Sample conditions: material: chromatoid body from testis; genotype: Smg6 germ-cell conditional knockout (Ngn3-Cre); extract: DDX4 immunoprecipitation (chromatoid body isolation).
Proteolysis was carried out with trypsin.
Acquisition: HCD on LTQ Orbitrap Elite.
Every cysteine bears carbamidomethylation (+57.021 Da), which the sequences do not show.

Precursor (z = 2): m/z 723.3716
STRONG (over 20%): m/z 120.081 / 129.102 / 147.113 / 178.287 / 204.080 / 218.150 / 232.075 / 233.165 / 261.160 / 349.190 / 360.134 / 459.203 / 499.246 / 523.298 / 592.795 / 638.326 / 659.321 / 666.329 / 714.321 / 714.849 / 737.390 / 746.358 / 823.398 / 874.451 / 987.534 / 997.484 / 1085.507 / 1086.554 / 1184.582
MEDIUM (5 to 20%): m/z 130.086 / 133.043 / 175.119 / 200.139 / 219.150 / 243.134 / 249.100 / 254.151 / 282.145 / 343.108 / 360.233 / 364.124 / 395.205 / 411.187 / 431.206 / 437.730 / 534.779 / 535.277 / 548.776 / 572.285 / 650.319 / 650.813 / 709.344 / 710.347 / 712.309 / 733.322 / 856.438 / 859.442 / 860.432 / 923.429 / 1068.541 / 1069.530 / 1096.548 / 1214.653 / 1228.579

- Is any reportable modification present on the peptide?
  No modification to report.

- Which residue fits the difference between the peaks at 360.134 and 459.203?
  The gap equals 99.069 and corresponds to valine (V), which has a residue mass of 99.068.

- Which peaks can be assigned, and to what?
  y1-H2O	129.102
y1-NH3	130.086
a1	133.043
y1	147.113
a2	204.080
b2	232.075
b3-NH3	343.108
b3	360.134
y3	360.233
a4	431.206
y7(2+)	437.730
b4	459.203
y4	523.298
b5	572.285
y5	638.326
b11(2+)	650.319
b6	709.344
parent-NH3(2+)	714.849
y6	737.390
y7-H2O	856.438
y7	874.451
y8	987.534
y10	1214.653

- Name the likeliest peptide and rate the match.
  1. CAQVLHVDYGRK (99%)

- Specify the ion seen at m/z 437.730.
  Ion y7(2+) is the peak at m/z 437.730: the last 7 residues (HVDYGRK), charge 2+.

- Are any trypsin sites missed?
  Yes, 1; the enzyme did not cut after R11.

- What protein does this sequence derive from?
  Tudor domain-containing protein 6 (Tdrd6, P61407), residues 339 to 350.